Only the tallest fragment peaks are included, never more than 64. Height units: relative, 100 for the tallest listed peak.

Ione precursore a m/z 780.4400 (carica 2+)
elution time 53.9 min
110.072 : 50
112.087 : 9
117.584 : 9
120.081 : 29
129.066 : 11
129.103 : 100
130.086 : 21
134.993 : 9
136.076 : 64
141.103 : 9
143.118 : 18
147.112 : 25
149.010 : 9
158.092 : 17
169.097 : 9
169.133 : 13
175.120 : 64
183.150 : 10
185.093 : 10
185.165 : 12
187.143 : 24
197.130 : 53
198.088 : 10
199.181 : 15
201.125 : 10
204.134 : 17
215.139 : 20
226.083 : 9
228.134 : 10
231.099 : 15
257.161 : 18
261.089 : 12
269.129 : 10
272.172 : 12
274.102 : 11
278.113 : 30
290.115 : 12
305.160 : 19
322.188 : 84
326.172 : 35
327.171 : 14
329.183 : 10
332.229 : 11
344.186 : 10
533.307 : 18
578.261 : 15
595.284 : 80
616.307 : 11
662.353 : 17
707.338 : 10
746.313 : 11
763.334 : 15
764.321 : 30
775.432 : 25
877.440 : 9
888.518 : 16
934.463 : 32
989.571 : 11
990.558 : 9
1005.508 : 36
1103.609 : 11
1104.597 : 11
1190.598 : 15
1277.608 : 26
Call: LTELNTLLESNKGK [confident]
Modifications: none | Calculated mass: 1558.8566 Da | Mass error: +5.6 ppm | Protein match: Similar to thioredoxin-like protein (tlpA, Q1PWV9) | Taxon: Kuenenia stuttgartiensis | Neutral mass: 1558.865 Da | Residues whose order the peaks leave open: L1-T2, S10-N11
Identified fragments:
ion	m/z
y1-H2O	129.10
y1-NH3	130.09
y1	147.11
a2	187.14
b2-H2O	197.13
y2	204.13
b2	215.14
b3-H2O	326.17
int LNT	329.18
y3	332.23
b3	344.19
y5	533.31
y6	662.35
y7	775.43
y8	888.52
y9	989.57
y10	1103.61

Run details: The study covers Candidatus Kuenenia stuttgartensis and Candidatus Brocadia sapporoensis. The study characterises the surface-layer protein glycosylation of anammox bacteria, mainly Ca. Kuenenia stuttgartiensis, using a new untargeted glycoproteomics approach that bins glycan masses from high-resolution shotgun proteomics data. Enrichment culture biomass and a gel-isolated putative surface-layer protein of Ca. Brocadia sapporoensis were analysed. Enzyme used for proteolysis: trypsin. Tandem mass spectra were obtained on Q Exactive by means of HCD fragmentation.